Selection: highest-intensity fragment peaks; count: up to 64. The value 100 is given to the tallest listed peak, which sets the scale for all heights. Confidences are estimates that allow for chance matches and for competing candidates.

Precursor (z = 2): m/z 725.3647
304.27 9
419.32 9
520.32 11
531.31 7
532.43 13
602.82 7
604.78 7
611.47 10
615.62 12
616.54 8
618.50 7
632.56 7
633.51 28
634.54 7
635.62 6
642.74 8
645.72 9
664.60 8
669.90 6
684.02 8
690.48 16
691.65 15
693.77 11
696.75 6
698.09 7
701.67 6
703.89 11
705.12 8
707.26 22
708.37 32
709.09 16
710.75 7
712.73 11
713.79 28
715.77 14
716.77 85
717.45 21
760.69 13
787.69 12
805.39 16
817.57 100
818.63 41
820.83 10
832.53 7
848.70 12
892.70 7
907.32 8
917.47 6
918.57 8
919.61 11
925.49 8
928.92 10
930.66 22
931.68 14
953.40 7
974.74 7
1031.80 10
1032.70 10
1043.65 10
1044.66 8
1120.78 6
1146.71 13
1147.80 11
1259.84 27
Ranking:
* IDTW(kyn)LGDLLDER (prob. 90%)
Calculated mass: 1448.7147 Da
Mass error: +0.1 ppm
Bonds covered: 9 of 11
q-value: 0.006
Stretches of unproven order: I1-D2, E11-R12
Fragment ions:
y(2): 304.27
y(3): 419.32
y(4): 532.43
y(7): 817.57
y(8): 930.66
y(9): 1120.78
y(10)^2: 611.47
b(4): 520.32
b(5): 633.51
b(6): 690.48
b(7): 805.39
b(8): 918.57
b(9): 1031.80
b(10): 1146.71
precursor-H2O^2: 716.77
b(5) isotope: 634.54
y(7) isotope: 818.63
y(8) isotope: 931.68
b(10) isotope: 1147.80

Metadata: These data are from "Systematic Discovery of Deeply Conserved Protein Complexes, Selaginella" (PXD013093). Material from Selaginella moellendorffii was analysed. Sample conditions: run type: fraction series; material: green tissue; extract: native protein extract, size exclusion chromatography; fraction: SEC fraction 12. The proteins underwent trypsin digestion. Note that the instrument was Orbitrap Fusion Lumos. Expect fragment mass errors of up to 0.5 m/z.